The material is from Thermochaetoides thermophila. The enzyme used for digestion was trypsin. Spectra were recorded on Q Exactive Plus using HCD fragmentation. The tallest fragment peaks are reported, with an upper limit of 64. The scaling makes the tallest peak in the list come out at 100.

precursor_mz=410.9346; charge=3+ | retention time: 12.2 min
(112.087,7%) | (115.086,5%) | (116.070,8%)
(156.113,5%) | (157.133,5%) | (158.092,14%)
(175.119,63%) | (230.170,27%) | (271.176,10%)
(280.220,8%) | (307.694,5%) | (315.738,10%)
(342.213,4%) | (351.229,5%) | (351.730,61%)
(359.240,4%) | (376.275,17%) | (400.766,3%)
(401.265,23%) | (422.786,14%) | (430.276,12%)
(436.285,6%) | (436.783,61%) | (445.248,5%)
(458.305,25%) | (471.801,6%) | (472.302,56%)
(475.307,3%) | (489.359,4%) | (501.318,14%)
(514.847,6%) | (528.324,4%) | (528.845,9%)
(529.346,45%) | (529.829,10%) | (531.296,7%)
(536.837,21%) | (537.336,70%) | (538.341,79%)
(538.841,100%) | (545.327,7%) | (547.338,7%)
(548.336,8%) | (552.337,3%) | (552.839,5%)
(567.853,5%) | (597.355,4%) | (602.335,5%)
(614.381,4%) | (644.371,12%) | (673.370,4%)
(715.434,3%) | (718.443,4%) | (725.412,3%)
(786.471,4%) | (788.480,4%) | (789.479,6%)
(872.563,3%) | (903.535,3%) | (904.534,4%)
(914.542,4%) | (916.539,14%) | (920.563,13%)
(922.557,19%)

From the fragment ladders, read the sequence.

Since the precursor at m/z 410.9346 has charge 3+, its neutral mass is 1229.782 Da.

The y series is read from the C-terminus and starts from water plus a proton (19.018):
y1 175.119: +156.101 = R
y3 359.240: +184.121 = a gap, perhaps A + L/I
y4 430.276: +71.036 = A
y5 529.346: +99.070 = V
y6 644.371: +115.025 = D
Remaining mass between the last y ion and MH+: 586.42 = K(+229.16) with the terminal +229.16

That gives [TMT6plex]-K[TMT6plex]DVA<gap 184.121>R; these steps do not settle the rest.

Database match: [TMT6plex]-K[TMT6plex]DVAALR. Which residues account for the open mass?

AL accounts for the 184.121 gap (calc. 184.121).
Whole peptide: calculated 1229.786 Da, measured 1229.782.

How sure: 99%
Peak annotations:
Imm-R-NH3	112.087
y(1)-NH3	158.092
y(1)	175.119
cleaved tag	230.170
y(2)-NH3	271.176
y(3)-NH3	342.213
b(2)^2	351.730
y(3)	359.240
b(3)^2	401.265
y(4)	430.276
b(4)^2	436.783
b(5)^2	472.302
b(6)^2	528.845
y(5)	529.346
y(6)	644.371
b(4)	872.563